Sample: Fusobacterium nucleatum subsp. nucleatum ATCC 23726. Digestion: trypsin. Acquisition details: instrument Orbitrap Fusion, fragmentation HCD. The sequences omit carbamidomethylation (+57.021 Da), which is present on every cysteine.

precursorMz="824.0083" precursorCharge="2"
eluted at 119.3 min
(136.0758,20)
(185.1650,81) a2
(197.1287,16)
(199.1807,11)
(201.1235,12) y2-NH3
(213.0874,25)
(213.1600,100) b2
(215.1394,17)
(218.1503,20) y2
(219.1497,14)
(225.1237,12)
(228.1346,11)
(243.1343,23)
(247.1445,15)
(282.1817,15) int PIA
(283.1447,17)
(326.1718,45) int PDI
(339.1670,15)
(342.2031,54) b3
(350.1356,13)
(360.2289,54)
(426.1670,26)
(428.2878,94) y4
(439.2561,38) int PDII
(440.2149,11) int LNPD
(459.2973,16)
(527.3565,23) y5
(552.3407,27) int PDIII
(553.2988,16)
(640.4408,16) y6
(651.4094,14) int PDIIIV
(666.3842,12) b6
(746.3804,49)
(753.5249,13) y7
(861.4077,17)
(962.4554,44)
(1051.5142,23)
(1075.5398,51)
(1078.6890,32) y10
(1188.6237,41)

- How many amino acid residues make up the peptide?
  15 residues.

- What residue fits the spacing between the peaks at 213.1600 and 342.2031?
  The observed gap, 129.0431, agrees with the residue mass of glutamate (E), 129.0426.

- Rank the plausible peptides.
    VIELNPDIIIVPIAK 0.99